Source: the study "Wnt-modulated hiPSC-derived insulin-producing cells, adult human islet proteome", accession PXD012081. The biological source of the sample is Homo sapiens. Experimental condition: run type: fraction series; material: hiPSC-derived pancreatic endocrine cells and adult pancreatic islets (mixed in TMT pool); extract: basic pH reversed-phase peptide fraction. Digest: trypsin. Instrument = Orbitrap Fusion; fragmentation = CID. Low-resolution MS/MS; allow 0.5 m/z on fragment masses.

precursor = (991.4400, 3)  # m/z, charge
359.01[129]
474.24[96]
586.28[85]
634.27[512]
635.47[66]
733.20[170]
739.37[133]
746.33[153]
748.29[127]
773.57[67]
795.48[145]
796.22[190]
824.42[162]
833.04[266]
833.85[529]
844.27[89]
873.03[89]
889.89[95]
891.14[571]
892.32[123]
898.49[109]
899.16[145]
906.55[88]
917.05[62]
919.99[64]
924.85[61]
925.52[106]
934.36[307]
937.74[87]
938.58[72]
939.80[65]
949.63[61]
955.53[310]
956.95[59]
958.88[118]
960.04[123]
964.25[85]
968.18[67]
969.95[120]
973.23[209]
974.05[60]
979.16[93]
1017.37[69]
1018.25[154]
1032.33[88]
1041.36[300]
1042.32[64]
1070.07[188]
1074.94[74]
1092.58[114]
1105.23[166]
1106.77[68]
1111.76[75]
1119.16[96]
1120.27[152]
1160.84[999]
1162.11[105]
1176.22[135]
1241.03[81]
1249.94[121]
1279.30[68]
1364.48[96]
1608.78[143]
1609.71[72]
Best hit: [TMT6plex]-QDLC[Carbamidomethyl]GSQTC[Carbamidomethyl]DTLGMADVGTVC[Carbamidomethyl]DPSR (prob. 99%)
Chemical formula: C114[13C]4H195N34[15N]O46S4
Theoretical neutral mass: 2971.2983 Da
Share of listed intensity explained: 63%
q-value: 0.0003
Source protein: A disintegrin and metalloproteinase with thrombospondin motifs 1 (ADAMTS1, Q9UHI8)
Taxon: Homo sapiens
Residues the ladder does not order: Q1-L3, G5-Q7, D10-T11, D16-V17, P23-R25
Annotated peaks: 359.01: y3 | 474.24: y4 | 586.28: b3 | 634.27: y5 | 733.20: y6 | 739.37: y14 2+ | 746.33: b4 | 748.29: b11 2+ | 824.42: b13-H2O 2+ | 833.04: b13 2+ | 889.89: b14-H2O 2+ | 891.14: y8 | 892.32: y8 iso1 | 899.16: b14 2+ | 925.52: b15-H2O 2+ | 934.36: b15 2+ | 973.23: y9-NH3 | 974.05: y9-NH3 iso1 | 1018.25: b7 | 1032.33: b17-H2O 2+ | 1041.36: b17 2+ | 1070.07: b18 2+ | 1105.23: y10 | 1119.16: b8 | 1120.27: b19 2+ | 1160.84: b20-H2O 2+ | 1176.22: y11 | 1241.03: b21-H2O 2+ | 1249.94: b21 2+ | 1279.30: b9 | 1364.48: y13